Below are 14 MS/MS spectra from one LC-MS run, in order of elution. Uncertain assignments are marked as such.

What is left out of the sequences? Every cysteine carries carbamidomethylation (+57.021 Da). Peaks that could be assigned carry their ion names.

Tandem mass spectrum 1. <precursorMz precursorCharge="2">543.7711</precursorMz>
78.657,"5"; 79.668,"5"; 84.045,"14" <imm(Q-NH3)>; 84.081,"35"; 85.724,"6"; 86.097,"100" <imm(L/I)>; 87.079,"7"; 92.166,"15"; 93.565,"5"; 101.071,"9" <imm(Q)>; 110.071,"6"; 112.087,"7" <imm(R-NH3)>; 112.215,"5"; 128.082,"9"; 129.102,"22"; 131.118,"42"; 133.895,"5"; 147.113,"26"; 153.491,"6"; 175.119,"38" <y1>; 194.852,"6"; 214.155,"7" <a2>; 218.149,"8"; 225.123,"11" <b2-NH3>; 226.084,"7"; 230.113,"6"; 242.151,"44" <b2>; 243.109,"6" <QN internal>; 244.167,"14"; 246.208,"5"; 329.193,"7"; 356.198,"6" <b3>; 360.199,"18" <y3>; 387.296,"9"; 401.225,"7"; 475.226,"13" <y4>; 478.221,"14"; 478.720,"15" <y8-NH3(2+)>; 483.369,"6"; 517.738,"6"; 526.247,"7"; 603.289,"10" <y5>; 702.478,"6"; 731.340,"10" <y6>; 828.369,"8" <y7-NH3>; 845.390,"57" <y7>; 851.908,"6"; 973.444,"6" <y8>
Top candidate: LQNQQN[Deamidated]GQR
Match probability: 98%
Calculated monoisotopic mass: 1085.5214 Da | Error: +5.8 ppm | Source protein: Mitochondrial glutamate carrier 1 (Slc25a22, Q9D6M3) | Taxon: Mus musculus | Neutral mass: 1085.528 Da | Residues the ladder does not order: G7-Q8

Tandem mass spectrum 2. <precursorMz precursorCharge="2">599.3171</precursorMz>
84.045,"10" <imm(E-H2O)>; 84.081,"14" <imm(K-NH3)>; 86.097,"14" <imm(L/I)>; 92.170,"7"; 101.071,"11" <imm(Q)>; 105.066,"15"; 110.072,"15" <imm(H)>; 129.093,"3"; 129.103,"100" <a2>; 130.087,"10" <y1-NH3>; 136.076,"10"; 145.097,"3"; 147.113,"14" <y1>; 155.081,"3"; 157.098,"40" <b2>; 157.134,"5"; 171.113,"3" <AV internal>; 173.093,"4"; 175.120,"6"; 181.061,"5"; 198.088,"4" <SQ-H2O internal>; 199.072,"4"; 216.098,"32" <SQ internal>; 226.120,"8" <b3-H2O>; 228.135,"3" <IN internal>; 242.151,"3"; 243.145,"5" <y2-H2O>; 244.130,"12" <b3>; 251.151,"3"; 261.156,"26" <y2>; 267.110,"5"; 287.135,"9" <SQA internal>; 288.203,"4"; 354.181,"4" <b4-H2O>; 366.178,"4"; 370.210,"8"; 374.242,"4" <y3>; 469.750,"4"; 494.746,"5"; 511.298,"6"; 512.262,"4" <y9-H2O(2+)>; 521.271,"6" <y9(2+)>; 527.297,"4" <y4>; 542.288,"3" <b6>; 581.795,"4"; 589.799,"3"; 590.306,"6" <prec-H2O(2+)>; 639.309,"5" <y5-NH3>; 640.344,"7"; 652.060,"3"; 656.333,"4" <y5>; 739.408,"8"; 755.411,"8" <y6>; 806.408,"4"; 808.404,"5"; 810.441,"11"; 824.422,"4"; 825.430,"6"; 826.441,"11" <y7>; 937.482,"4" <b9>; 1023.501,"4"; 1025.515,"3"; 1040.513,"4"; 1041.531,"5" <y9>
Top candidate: GVSQAVEH[Oxidation]INK
Match probability: 60%
Neutral mass: 1196.620 Da

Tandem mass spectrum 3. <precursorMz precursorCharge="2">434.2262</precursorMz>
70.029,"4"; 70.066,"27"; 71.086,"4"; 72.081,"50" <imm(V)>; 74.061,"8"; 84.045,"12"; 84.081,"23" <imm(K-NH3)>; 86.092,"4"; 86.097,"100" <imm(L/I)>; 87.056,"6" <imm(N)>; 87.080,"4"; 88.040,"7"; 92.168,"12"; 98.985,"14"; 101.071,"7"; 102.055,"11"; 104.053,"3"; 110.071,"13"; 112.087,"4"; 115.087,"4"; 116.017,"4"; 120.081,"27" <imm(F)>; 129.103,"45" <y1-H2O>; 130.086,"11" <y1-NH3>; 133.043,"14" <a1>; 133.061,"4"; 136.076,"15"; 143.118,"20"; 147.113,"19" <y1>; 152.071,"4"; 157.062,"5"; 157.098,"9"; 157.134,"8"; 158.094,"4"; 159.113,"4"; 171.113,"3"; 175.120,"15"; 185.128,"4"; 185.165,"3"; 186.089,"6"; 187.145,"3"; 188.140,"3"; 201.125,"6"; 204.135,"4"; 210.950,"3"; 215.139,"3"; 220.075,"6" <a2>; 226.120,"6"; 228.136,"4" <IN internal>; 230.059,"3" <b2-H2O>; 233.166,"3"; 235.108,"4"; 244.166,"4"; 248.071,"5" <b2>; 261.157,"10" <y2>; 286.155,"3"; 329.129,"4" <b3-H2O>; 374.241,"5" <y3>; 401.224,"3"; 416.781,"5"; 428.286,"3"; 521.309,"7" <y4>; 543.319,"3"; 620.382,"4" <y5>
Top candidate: CSVFINK
Match probability: 80%
Neutral mass: 866.438 Da

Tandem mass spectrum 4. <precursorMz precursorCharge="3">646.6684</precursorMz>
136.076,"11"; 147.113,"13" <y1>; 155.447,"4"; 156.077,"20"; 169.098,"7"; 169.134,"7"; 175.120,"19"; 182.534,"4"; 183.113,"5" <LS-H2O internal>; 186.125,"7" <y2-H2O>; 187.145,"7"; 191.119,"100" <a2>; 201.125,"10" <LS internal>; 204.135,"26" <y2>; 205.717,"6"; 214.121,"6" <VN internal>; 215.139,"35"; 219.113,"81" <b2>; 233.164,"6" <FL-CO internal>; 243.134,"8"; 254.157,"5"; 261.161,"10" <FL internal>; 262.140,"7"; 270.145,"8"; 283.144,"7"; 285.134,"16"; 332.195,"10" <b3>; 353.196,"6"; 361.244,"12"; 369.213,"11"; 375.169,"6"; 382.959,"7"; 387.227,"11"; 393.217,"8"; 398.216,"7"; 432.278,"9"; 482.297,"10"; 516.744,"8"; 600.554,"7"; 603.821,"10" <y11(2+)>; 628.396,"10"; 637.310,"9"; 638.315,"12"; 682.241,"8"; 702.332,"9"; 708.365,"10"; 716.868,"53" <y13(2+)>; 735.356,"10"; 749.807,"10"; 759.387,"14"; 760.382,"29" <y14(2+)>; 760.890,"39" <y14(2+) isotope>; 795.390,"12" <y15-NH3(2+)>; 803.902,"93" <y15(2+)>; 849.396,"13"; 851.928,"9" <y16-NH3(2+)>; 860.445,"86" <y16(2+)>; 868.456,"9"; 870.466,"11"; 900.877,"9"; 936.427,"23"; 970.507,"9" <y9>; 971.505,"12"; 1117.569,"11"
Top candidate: AFLSSPEHVNRPINGN[Deamidated]GK
Match probability: 55%
Alternatives: AFLSSPEHVNRPIN[Deamidated]GNGK - 25%; AFLSSPEHVN[Deamidated]RPINGNGK - 5%
Positional isomers that this scan does not fully resolve.
Neutral mass: 1936.983 Da

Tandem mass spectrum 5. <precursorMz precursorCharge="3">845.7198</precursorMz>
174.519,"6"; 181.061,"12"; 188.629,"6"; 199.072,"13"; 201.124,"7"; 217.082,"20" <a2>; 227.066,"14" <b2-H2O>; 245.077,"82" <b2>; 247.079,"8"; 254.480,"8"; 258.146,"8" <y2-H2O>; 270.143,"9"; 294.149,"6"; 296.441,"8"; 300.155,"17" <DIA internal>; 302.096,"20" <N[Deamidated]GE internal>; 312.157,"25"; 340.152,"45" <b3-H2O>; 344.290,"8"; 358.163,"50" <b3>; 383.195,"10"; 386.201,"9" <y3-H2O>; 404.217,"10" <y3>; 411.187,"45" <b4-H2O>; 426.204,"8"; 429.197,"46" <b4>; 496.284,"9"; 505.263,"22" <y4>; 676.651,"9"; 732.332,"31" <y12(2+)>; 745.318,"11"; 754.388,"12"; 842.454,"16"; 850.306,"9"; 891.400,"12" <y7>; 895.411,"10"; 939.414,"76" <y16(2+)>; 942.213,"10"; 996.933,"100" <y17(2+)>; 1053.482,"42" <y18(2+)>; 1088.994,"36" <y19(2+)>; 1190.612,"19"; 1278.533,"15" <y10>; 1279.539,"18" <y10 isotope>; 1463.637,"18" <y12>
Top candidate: EDIAIN[Deamidated]GEVEGKEEEEQETQEK as its M+1 isotope
Match probability: 90%
Calculated monoisotopic mass: 2533.1191 Da | Source protein: Neurofilament medium polypeptide (Nefm, P08553) | Taxon: Mus musculus | Neutral mass: 2534.138 Da (M+1 peak) | Residues the ladder does not order: E1-D2, G7-E10, G11-K12, E16-E18, Q20-K22

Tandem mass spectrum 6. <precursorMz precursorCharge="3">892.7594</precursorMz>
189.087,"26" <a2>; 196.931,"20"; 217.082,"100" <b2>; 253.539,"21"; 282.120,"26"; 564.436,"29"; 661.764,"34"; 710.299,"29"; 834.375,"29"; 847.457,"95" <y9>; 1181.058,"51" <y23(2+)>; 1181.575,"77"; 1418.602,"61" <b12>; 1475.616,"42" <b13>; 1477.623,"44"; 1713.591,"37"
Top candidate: SEVPERPNN[Deamidated]CYAGPSGLGTGGLDISK
Match probability: 30%
Alternatives: SEVPERPN[Deamidated]NCYAGPSGLGTGGLDISK - 25%
Positional isomers that this scan does not fully resolve.
Neutral mass: 2675.256 Da

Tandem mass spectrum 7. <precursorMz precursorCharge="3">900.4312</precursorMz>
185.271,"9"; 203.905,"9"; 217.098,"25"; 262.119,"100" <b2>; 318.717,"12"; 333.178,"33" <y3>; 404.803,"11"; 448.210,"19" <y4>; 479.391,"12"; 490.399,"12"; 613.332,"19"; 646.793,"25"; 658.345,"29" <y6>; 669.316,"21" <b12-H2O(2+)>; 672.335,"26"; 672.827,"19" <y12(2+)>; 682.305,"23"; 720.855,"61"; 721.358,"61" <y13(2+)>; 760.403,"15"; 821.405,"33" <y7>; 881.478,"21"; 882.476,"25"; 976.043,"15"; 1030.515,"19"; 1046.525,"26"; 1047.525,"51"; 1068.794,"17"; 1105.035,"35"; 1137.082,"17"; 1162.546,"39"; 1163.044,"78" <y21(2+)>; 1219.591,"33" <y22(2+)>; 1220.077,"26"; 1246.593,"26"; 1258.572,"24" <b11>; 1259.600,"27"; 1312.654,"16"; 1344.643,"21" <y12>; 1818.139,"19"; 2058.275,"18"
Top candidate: FNIDGNNERPTPPPN[Deamidated]VDYPLDGEK
Match probability: 55%
Alternatives: FNIDGNNERPTPPPNVDYPLDGEK as its M+1 isotope - 20%
Either deamidation, or the instrument picked a heavier isotope.
Neutral mass: 2698.272 Da

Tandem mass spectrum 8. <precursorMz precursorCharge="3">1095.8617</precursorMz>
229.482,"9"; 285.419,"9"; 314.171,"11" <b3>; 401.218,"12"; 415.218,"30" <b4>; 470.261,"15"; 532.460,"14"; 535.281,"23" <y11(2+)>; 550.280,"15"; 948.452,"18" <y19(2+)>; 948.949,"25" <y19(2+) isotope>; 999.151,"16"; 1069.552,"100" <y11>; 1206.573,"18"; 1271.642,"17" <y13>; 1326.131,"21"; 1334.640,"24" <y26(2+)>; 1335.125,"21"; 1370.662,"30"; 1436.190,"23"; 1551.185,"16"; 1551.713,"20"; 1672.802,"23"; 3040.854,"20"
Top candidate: ALETMAEQTTDVVHSPSTDTTPGPDTEAALAK as its M+1 isotope
Match probability: 25%
Alternatives: ALETMAEQ[Deamidated]TTDVVHSPSTDTTPGPDTEAALAK - 10%
Either deamidation, or the instrument picked a heavier isotope.
Neutral mass: 3284.563 Da (M+1 peak)

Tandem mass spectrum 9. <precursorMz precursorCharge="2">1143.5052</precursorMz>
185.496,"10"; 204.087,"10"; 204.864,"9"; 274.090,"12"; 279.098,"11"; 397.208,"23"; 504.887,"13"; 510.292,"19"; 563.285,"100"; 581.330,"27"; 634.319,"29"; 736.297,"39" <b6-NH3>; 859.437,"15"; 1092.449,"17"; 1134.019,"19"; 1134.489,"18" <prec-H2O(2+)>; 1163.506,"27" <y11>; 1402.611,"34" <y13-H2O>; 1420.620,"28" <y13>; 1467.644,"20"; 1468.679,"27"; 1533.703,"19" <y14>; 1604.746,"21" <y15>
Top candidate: QFYDQALQ[Deamidated]QAVMDDDANNAK
Match probability: 40%
Alternatives: QFYDQALQQ[Deamidated]AVMDDDANNAK - 35%; QFYDQALQQAVMDDDAN[Deamidated]NAK - 5%
Positional isomers that this scan does not fully resolve.
Source protein: CD81 antigen (Cd81, P35762) | Taxon: Mus musculus | Neutral mass: 2284.996 Da

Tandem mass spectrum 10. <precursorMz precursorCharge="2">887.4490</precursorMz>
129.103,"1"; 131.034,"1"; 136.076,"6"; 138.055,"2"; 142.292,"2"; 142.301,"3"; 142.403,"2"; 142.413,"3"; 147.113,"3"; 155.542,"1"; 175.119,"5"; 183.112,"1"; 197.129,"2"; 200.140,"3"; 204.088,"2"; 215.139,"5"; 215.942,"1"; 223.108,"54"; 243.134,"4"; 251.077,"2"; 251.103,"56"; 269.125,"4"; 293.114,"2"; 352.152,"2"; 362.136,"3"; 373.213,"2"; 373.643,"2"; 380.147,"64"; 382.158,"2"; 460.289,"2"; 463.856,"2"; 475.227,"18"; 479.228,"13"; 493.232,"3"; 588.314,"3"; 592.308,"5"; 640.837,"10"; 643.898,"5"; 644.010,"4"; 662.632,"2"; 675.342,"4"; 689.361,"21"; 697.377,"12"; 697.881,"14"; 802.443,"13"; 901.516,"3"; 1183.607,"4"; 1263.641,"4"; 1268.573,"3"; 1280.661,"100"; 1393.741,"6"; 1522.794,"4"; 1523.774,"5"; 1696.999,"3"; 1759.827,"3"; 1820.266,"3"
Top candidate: none found
Neutral mass: 1772.883 Da

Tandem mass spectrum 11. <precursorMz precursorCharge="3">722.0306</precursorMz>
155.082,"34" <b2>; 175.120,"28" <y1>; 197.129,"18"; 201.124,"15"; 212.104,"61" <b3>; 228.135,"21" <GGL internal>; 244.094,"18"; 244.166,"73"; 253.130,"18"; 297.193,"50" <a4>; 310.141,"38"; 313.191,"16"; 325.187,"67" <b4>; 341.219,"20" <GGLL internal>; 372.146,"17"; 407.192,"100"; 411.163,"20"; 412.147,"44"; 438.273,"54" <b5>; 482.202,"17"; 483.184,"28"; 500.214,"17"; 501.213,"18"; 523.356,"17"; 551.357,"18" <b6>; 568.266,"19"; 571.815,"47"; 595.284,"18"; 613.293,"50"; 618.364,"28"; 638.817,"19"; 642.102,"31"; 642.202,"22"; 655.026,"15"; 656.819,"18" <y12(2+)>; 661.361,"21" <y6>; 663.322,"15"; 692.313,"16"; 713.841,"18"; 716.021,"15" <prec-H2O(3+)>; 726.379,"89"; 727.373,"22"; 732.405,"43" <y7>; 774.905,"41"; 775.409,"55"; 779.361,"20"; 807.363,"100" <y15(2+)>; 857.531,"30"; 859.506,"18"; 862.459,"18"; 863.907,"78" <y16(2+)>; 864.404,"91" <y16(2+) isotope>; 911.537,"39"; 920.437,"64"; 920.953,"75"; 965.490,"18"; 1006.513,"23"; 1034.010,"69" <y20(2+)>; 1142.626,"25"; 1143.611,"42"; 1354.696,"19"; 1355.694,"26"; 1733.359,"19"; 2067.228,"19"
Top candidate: PGGLLLGDEAPNFEANTTIGR, carrying a sodium ion in place of a proton (+21.982 Da) at an undetermined site
Match probability: 90%
Source protein: Peroxiredoxin-6 (Prdx6, O08709) | Taxon: Mus musculus | Neutral mass: 2163.070 Da

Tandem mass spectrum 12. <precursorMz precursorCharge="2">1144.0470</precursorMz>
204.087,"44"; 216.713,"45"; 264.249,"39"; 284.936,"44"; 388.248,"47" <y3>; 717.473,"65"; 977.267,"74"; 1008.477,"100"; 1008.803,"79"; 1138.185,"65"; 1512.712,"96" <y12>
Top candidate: QAESASEAAKKYM[Oxidation]EENDQLK as its M+1 isotope
Match probability: 45%
Neutral mass: 2286.079 Da (M+1 peak)

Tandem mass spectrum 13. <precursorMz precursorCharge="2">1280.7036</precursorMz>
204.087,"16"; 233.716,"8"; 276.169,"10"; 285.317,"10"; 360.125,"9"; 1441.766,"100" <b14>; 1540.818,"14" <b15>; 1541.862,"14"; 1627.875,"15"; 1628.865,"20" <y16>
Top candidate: ESITRTSRAPAVATVGSICDLNLK as its M+1 isotope
Match probability: 55%
Neutral mass: 2559.393 Da (M+1 peak)

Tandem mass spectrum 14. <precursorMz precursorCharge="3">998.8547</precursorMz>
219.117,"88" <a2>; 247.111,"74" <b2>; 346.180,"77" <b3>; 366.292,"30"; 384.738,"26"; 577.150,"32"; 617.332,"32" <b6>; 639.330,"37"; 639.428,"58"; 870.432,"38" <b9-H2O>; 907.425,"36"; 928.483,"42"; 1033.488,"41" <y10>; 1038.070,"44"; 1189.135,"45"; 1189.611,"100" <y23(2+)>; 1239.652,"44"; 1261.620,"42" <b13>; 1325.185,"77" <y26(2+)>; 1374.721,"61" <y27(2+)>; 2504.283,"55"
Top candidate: M[Oxidation]VVTAVGVN[Deamidated]SQTGIIFTLLGAGGEEEEKK
Match probability: 35%
Alternatives: M[Oxidation]VVTAVGVNSQ[Deamidated]TGIIFTLLGAGGEEEEKK - 15%
Positional isomers that this scan does not fully resolve.
Neutral mass: 2993.542 Da

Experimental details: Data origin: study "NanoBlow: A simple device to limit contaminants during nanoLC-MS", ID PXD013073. Material from Mus musculus was analysed. The protease used was trypsin. Setup: Q Exactive, HCD.